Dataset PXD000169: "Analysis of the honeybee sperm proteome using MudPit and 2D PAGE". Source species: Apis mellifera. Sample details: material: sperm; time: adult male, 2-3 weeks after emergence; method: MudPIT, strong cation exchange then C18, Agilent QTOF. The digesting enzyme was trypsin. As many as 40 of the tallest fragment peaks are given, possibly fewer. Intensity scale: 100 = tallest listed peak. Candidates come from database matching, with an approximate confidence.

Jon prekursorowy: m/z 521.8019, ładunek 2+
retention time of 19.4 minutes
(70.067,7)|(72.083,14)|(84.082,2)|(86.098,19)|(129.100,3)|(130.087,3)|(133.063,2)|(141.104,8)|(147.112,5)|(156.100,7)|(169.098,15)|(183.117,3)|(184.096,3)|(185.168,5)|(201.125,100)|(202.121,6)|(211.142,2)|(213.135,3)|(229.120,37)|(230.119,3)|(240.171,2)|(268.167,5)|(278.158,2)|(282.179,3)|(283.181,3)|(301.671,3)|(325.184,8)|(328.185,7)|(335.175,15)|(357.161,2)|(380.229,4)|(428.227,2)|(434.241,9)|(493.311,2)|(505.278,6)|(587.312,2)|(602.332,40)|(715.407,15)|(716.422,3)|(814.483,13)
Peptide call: DIVLPAVGMK
Certainty: 99%
Modifications: none | Calculated monoisotopic mass: 1041.5893 Da | From protein: Uncharacterized protein LOC107964304 (107964304, A0A7M7M462) | Species: Apis mellifera | Neutral mass: 1041.589 Da | Order not shown by the fragments: D1-I2
Identified fragments:
| m/z | ion |
|---|---|
| 147.112 | y1 |
| 278.158 | y2 |
| 335.175 | y3 |
| 434.241 | y4 |
| 505.278 | y5 |
| 602.332 | y6 |
| 301.671 | y6++ |
| 715.407 | y7 |
| 814.483 | y8 |
| 229.120 | b2 |
| 328.185 | b3 |
| 129.100 | y1-H2O |
| 130.087 | y1-NH3 |
| 201.125 | a2 |
| 141.104 | internal PA-CO |
| 169.098 | internal PA |
| 211.142 | internal LP |
| 268.167 | internal PAV |
| 282.179 | internal LPA |
| 325.184 | internal PAVG |
| 70.067 | Imm-P |
| 84.082 | Imm-K-NH3 |
| 86.098 | Imm-L/I |
| 230.119 | b2 isotope |
| 716.422 | y7 isotope |